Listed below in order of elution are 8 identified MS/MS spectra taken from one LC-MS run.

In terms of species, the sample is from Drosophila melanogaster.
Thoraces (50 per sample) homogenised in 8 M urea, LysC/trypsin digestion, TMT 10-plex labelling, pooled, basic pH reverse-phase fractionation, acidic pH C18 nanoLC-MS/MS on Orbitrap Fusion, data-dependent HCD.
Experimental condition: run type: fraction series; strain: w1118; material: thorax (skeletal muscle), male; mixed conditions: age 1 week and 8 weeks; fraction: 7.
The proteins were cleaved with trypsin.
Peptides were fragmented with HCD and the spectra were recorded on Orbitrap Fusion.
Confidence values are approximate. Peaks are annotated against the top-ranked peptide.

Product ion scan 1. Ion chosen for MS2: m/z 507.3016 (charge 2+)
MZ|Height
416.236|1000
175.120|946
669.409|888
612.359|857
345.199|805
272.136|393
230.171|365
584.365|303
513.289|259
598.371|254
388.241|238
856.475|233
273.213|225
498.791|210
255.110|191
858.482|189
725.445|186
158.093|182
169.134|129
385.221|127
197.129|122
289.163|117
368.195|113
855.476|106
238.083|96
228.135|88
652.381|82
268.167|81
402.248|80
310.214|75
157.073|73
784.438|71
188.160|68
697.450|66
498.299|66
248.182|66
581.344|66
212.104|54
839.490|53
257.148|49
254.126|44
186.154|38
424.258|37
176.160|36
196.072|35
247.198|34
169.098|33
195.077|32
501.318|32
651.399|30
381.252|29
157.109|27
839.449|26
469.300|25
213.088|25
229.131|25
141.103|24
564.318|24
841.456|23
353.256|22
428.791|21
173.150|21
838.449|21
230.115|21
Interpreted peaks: y1 +R at 175.12 | y2 +N at 289.16 | y3 +L at 402.25 | y4 +V at 501.32 | y5 +P at 598.37 | y6 +A at 669.41 | b1 +[TMT6plex]-D at 345.20 | b2 +A at 416.24 | b3 +P at 513.29 | b4 +V at 612.36 | b5 +L at 725.45 | b6 +N at 839.49 | y1-H2O at 157.11 | y1-NH3 at 158.09 | y2-NH3 at 272.14 | y3-NH3 at 385.22 | y5-NH3 at 581.34 | y6-NH3 at 652.38 | a2 at 388.24 | a4 at 584.37 | a5 at 697.45 | p-H2O++ at 498.30 | p-NH3++ at 498.79 | int(AP-CO) at 141.10 | int(AP) at 169.10 | int(PV-CO) at 169.13 | int(PV) at 197.13 | int(LN) at 228.14 | int(APV) at 268.17 | int(PVL) at 310.21 | int(APVL) at 381.25 | int(PVLN) at 424.26 | tag ion at 230.17
Best candidate: [TMT6plex]-DAPVLNR
ID confidence: near certain
Molecular formula: C41[13C]4H77N12[15N]O13
Source protein: GH07049p (Dmel\CG6409, Q9VTC3)
Protein positions: 54-60
Species: Drosophila melanogaster

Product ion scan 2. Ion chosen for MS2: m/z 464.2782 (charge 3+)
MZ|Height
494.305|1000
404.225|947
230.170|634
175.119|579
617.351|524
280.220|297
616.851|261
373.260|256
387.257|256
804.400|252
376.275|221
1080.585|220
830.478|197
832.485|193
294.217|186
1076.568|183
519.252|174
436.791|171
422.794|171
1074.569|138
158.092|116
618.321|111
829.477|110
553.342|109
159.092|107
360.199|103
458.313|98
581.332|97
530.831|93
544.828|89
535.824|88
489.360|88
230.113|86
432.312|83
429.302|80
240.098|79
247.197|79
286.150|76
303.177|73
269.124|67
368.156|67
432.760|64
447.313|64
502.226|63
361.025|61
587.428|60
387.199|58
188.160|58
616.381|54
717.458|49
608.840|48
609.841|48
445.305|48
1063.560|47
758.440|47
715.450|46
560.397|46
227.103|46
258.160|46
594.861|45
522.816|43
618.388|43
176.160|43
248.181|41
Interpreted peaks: y1 +R at 175.12 | y2 +Q at 303.18 | y3 +T at 404.23 | y4 +D at 519.25 | y5 +V at 618.32 | y6 +W at 804.40 | b1 +[TMT6plex]-K[TMT6plex] at 587.43 | b1++ at 294.22 | b2++ +W at 387.26 | b3++ +V at 436.79 | b4++ +D at 494.31 | b5++ +T at 544.83 | y1-NH3 at 158.09 | y2-NH3 at 286.15 | y3-NH3 at 387.20 | y4-NH3 at 502.23 | b5-H2O++ at 535.82 | int(TQ) at 230.11 | imm(W) at 159.09 | tag ion at 230.17
Best candidate: [TMT6plex]-K[TMT6plex]WVDTQR
ID confidence: near certain
Molecular formula: C57[13C]8H105N15[15N]2O16
Source protein: Glycogen phosphorylase (Glyp, Q9XTL9)
Protein positions: 215-221
Species: Drosophila melanogaster

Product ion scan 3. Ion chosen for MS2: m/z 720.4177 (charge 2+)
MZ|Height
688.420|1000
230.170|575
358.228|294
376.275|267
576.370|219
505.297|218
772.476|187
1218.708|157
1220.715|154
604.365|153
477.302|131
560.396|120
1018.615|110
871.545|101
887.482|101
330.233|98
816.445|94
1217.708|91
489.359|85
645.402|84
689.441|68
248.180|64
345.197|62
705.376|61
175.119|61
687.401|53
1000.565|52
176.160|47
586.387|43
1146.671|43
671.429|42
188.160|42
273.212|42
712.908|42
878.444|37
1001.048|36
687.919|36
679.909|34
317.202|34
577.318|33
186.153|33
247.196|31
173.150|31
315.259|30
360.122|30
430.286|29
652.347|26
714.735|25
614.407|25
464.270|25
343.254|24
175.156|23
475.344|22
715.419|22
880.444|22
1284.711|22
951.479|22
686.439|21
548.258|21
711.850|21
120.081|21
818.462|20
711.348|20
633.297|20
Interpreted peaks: y1 +K[TMT6plex] at 376.28 | y2 +L at 489.36 | y3 +A at 560.40 | y4 +E at 689.44 | b1 +[TMT6plex]-Q at 358.23 | b2 +F at 505.30 | b3 +V at 604.37 | b5 +M[Oxidation]E at 880.44 | b6 +A at 951.48 | y4-H2O at 671.43 | y5-CH4SO at 772.48 | y5-H2O at 818.46 | y6-CH4SO at 871.55 | y7-CH4SO at 1018.62 | b4-CH4SO at 687.40 | b5-CH4SO at 816.45 | b6-CH4SO at 887.48 | b7-CH4SO at 1000.57 | a1 at 330.23 | a2 at 477.30 | a3 at 576.37 | p-CH4SO++ at 688.42 | imm(F) at 120.08 | tag ion at 230.17
Best candidate: [TMT6plex]-QFVM[Oxidation]EALK[TMT6plex]
ID confidence: near certain
Molecular formula: C60[13C]8H112N12[15N]2O17S
Source protein: Ryanodine receptor (RyR, Q24498)
Protein positions: 1910-1917
Species: Drosophila melanogaster

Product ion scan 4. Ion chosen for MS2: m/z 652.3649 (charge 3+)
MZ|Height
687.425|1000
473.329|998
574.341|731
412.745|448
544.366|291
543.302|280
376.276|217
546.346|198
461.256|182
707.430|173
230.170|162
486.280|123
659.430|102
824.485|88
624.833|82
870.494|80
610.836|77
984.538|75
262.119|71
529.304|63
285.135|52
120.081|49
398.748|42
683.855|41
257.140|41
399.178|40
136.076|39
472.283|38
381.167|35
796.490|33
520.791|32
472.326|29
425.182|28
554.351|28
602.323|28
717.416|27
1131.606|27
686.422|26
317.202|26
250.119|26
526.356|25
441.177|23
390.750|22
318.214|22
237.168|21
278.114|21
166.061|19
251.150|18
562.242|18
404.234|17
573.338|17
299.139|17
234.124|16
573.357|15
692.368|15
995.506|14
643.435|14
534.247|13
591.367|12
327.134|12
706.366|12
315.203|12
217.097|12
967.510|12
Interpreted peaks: y1 +K[TMT6plex] at 376.28 | y2 +P at 473.33 | y2++ at 237.17 | y3 +A at 544.37 | y4 +Y at 707.43 | y5 +Y at 870.49 | y6 +N at 984.54 | y7 +F at 1131.61 | b1 +[TMT6plex]-S at 317.20 | b2 +S at 404.23 | b3 +G at 461.26 | b4 +I at 574.34 | b5 +I at 687.43 | b6 +H at 824.49 | b6++ at 412.75 | b7++ +F at 486.28 | b8++ +N at 543.30 | b9++ +Y at 624.83 | b10++ +Y at 706.37 | y3-H2O at 526.36 | y6-NH3 at 967.51 | a4 at 546.35 | a5 at 659.43 | a6 at 796.49 | int(FN-CO) at 234.12 | int(NY-CO) at 250.12 | int(IH) at 251.15 | int(HF-CO) at 257.14 | int(FN) at 262.12 | int(NY) at 278.11 | int(HF) at 285.14 | int(YY-CO) at 299.14 | int(YY) at 327.13 | int(HFN) at 399.18 | int(FNY) at 425.18 | int(NYY) at 441.18 | int(HFNY) at 562.24 | imm(F) at 120.08 | imm(Y) at 136.08 | tag ion at 230.17
Best candidate: [TMT6plex]-SSGIIHFNYYAPK[TMT6plex]
ID confidence: near certain
Molecular formula: C87[13C]8H141N19[15N]2O23
Source protein: RH19679p (COX7B, Q9VVG5)
Protein positions: 75-87
Species: Drosophila melanogaster

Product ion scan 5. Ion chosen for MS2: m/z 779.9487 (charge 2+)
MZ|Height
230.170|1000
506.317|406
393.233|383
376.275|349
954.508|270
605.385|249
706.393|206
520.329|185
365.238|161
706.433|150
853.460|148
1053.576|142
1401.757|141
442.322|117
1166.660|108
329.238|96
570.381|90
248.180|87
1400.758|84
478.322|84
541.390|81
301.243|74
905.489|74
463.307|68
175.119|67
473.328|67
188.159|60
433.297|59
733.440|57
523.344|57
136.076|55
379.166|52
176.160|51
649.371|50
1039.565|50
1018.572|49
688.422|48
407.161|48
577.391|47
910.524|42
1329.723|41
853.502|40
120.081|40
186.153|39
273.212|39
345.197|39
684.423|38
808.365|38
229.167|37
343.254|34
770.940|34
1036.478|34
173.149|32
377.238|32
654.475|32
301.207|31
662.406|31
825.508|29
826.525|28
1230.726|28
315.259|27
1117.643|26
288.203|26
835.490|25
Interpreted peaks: y1 +K[TMT6plex] at 376.28 | y2 +S at 463.31 | y3 +G at 520.33 | y4 +E at 649.37 | y5 +G at 706.39 | y6 +F at 853.46 | y7 +T at 954.51 | y8 +V at 1053.58 | y9 +L at 1166.66 | b1 +[TMT6plex]-Y at 393.23 | b2 +L at 506.32 | b3 +V at 605.39 | b4 +T at 706.43 | b5 +F at 853.50 | b6 +G at 910.52 | b7 +E at 1039.57 | b4-H2O at 688.42 | b5-H2O at 835.49 | a1 at 365.24 | a2 at 478.32 | a3 at 577.39 | a5 at 825.51 | p-H2O++ at 770.94 | imm(F) at 120.08 | imm(Y) at 136.08 | tag ion at 230.17
Best candidate: [TMT6plex]-YLVTFGEGSK[TMT6plex]
ID confidence: near certain
Molecular formula: C67[13C]8H117N13[15N]2O20
Source protein: Phosphoribosylformylglycinamidine synthase (Pfas, P35421)
Protein positions: 125-134
Species: Drosophila melanogaster

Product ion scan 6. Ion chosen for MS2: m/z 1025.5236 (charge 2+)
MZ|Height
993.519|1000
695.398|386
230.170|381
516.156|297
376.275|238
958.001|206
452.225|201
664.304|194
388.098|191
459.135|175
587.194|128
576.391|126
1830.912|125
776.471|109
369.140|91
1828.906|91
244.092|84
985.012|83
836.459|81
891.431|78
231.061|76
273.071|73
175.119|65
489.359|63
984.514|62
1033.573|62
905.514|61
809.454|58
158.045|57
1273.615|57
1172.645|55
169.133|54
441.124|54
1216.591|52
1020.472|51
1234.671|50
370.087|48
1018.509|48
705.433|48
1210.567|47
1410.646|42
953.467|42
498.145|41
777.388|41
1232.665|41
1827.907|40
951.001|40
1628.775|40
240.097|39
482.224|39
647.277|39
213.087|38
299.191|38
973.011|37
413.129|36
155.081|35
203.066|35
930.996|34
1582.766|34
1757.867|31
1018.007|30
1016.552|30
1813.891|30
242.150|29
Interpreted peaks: y1 +K[TMT6plex] at 376.28 | y2 +L at 489.36 | y3 +S at 576.39 | y4 +E at 705.43 | y5 +A at 776.47 | y6 +E at 905.51 | y7 +Q at 1033.57 | y10++ +SLR at 695.40 | y12++ +LD at 809.45 | y14++ +NE at 931.00 | y7-NH3 at 1016.55 | y8-NH3 at 1172.65 | b2-CH4SO at 240.10 | b3-CH4SO at 369.14 | b4-CH4SO at 482.22 | b8-CH4SO at 953.47 | b10-CH4SO at 1210.57 | b11-H2O++ at 664.30 | b12-CH4SO at 1410.65 | p-CH4SO++ at 993.52 | tag ion at 230.17
Best candidate: [Acetyl]-M[Oxidation]NELDSLRQEAESLK[TMT6plex]
ID confidence: near certain
Molecular formula: C82[13C]4H145N22[15N]O32S
Source protein: Guanine nucleotide-binding protein subunit beta-1 (Gbeta13F, P26308)
Protein positions: 1-15
Species: Drosophila melanogaster

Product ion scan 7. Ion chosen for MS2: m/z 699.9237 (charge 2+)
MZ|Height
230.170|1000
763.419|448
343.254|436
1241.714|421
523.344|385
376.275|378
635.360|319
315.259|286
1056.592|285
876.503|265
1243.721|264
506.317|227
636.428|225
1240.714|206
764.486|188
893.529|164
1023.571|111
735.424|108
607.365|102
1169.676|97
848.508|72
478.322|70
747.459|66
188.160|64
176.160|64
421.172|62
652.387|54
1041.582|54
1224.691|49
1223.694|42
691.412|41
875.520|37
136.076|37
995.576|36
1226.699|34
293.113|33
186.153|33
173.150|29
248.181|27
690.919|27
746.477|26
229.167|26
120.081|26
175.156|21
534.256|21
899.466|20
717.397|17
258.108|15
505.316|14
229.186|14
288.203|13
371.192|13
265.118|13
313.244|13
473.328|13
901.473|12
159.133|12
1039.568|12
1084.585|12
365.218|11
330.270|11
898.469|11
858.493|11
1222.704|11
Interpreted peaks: y1 +K[TMT6plex] at 376.28 | y2 +F at 523.34 | y3 +L at 636.43 | y4 +Q at 764.49 | y5 +E at 893.53 | y6 +Y at 1056.59 | b1 +[TMT6plex]-L at 343.25 | b2 +Y at 506.32 | b3 +E at 635.36 | b4 +Q at 763.42 | b5 +L at 876.50 | b6 +F at 1023.57 | y4-H2O at 746.48 | y4-NH3 at 747.46 | y5-H2O at 875.52 | y6-NH3 at 1039.57 | b5-H2O at 858.49 | a1 at 315.26 | a2 at 478.32 | a3 at 607.37 | a4 at 735.42 | a5 at 848.51 | a6 at 995.58 | p-H2O++ at 690.92 | p-NH3++ at 691.41 | int(EQ) at 258.11 | int(YE-CO) at 265.12 | int(YE) at 293.11 | int(EQL) at 371.19 | int(YEQ) at 421.17 | int(YEQL) at 534.26 | imm(F) at 120.08 | imm(Y) at 136.08 | tag ion at 230.17
Best candidate: [TMT6plex]-LYEQLFK[TMT6plex]
ID confidence: near certain
Molecular formula: C62[13C]8H109N11[15N]2O16
Source protein: Probable glutamine--tRNA ligase (GlnRS, Q9Y105)
Protein positions: 695-701
Species: Drosophila melanogaster

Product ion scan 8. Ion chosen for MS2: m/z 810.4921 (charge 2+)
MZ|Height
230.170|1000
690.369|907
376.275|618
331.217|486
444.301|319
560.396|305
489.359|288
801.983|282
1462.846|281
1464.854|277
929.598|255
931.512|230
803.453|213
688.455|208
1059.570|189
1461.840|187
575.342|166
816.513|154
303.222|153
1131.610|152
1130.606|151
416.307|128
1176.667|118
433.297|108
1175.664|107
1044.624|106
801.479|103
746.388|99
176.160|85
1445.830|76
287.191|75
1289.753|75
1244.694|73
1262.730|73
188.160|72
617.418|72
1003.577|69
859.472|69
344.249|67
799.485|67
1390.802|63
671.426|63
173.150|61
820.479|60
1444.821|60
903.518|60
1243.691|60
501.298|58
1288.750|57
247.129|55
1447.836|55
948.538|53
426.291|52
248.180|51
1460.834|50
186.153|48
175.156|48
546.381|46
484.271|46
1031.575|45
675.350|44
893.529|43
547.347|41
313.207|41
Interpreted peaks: y1 +K[TMT6plex] at 376.28 | y2 +L at 489.36 | y3 +A at 560.40 | y4 +Q at 688.46 | y5 +Q at 816.51 | y6 +L at 929.60 | y7 +D at 1044.62 | y8 +M at 1175.66 | y9 +I at 1288.75 | b1 +[TMT6plex]-T at 331.22 | b2 +I at 444.30 | b3 +M at 575.34 | b4 +D at 690.37 | b5 +L at 803.45 | b6 +Q at 931.51 | b7 +Q at 1059.57 | b8 +A at 1130.61 | b9 +L at 1243.69 | y4-NH3 at 671.43 | y5-NH3 at 799.49 | b2-H2O at 426.29 | a1 at 303.22 | a2 at 416.31 | a3 at 547.35 | a6 at 903.52 | a7 at 1031.58 | tag ion at 230.17 | b8 isotope at 1131.61 | y8 isotope at 1176.67 | b9 isotope at 1244.69 | y9 isotope at 1289.75
Best candidate: [TMT6plex]-TIMDLQQALK[TMT6plex] picked at isotope +1
ID confidence: very likely
Molecular formula: C66[13C]8H129N15[15N]2O20S